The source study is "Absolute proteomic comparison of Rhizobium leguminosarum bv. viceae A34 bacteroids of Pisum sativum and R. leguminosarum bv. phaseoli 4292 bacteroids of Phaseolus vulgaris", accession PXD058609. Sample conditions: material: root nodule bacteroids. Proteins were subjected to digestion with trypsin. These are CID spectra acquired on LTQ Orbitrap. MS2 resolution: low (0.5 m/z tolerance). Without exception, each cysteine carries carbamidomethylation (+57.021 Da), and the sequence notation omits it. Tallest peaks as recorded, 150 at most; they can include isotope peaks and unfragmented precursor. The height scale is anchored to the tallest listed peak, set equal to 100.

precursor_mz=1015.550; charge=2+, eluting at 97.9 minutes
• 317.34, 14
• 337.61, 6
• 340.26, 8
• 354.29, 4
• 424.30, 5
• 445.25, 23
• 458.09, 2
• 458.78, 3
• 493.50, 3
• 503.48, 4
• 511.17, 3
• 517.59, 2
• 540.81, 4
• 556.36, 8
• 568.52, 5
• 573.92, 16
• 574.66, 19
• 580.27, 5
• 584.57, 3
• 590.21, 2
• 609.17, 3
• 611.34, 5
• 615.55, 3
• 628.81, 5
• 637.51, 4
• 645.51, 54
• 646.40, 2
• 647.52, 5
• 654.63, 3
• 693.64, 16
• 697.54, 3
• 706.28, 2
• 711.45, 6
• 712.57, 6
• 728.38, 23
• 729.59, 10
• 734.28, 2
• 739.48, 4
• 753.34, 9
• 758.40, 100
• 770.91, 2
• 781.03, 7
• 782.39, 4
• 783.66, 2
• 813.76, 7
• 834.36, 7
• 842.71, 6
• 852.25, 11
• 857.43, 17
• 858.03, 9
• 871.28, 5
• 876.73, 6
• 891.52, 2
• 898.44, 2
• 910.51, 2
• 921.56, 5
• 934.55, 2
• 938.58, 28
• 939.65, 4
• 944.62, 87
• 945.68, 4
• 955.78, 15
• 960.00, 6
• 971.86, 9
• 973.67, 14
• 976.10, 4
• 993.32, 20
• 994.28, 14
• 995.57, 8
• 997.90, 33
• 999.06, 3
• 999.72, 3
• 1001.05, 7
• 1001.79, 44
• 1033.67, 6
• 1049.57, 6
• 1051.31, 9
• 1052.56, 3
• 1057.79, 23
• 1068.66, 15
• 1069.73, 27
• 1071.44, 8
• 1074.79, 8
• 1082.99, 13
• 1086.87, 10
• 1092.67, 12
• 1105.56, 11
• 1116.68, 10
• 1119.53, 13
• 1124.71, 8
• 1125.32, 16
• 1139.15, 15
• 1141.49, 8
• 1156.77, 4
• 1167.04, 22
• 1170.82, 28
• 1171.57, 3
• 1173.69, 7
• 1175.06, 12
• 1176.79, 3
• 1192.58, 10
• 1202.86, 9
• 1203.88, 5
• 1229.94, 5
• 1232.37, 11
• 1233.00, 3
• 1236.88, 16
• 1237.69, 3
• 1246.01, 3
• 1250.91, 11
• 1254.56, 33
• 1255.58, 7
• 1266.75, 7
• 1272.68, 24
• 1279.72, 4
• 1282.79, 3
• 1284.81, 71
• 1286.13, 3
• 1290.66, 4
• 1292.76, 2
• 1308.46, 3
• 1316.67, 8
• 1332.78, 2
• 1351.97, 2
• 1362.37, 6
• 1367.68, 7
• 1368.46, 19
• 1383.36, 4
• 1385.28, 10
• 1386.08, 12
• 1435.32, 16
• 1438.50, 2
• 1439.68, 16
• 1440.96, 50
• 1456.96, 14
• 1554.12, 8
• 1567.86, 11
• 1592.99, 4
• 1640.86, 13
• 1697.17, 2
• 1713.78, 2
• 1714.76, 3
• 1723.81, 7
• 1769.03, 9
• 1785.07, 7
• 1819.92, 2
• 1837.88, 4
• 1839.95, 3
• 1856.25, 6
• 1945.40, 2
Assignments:
m/z 317.34: y3
m/z 445.25: y4
m/z 556.36: y5-H2O
m/z 645.51: y6
m/z 646.40: y6+i
m/z 647.52: b7
m/z 728.38: b8-H2O
m/z 758.40: y7
m/z 857.43: y8
m/z 944.62: y9
m/z 945.68: y9+i
m/z 973.67: b10
m/z 1057.79: y10
m/z 1068.66: b11-H2O
m/z 1069.73: b11-NH3
m/z 1086.87: b11
m/z 1156.77: b12-NH3
m/z 1170.82: y11
m/z 1173.69: b12
m/z 1254.56: b13-H2O
m/z 1255.58: b13-H2O+i
m/z 1266.75: y12-H2O
m/z 1272.68: b13
m/z 1284.81: y12
m/z 1386.08: b14
m/z 1440.96: y14
m/z 1456.96: b15
m/z 1554.12: y15
m/z 1567.86: b16-H2O
m/z 1640.86: y16
m/z 1785.07: b18
m/z 1856.25: b19
Top hit: SGNMSLGVNLLSVLAEQAAR (0.90)
Mods: none | Chemical formula: C85H148N26O29S | Calculated mass: 2029.0626 Da | Share of listed intensity explained: 46% | Bond coverage: 16 of 19 | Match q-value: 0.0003 | Observed mass: 2029.085 Da | Residues whose order the peaks leave open: S1-M4